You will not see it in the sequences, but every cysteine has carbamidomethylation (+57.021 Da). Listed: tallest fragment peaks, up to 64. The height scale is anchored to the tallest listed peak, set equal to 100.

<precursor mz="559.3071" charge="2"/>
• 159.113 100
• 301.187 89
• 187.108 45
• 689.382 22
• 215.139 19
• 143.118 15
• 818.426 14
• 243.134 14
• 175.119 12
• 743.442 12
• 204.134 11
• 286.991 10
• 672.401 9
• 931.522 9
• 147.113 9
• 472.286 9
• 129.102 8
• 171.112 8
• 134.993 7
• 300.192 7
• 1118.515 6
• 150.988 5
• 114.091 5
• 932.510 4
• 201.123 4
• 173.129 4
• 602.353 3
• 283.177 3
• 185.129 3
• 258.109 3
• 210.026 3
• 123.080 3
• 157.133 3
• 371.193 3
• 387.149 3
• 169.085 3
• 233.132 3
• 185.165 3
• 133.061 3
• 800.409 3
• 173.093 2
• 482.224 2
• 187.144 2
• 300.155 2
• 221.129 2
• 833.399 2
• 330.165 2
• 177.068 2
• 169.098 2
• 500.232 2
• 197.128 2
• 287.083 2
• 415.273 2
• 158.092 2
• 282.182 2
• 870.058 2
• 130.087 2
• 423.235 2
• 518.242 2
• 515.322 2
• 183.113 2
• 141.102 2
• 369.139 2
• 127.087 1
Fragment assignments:
129.10: y1-H2O
130.09: y1-NH3
147.11: y1
159.11: a2
169.10: b2-H2O
187.11: b2
187.14: internal-TL-CO
197.13: internal-TL-H2O
204.13: y2
215.14: internal-TL
243.13: internal-LE
282.18: b3-H2O
283.18: y3-H2O
300.19: b3
301.19: y3
330.17: internal-LES
515.32: y5
602.35: y6
689.38: y7
800.41: y8-H2O
818.43: y8
Likeliest peptide: SVLESSTLPGK
Confidence in the match: 99%
Other candidates: none in contention
PTMs: none
Error: -2.7 ppm
Bonds covered: 8 of 10
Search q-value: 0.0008
Precursor neutral mass: 1116.600 Da
Stretches of unproven order: S1-V2, T7-L8

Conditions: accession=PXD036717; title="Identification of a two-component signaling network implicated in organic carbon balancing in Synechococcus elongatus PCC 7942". The sample was prepared from Synechococcus elongatus PCC 7942 = FACHB-805. Recorded for this sample: strain: PCC 7942; material: cells; genotype: sucrose export strain (CscB-SPS); extract: streptavidin-enriched biotinylated proteins; comparison: ManS-APEX2 bait versus parent strain without fusion. The digestion used trypsin. Instrument | Q Exactive. The software merged each recognised isotope cluster into one peak at charge 1.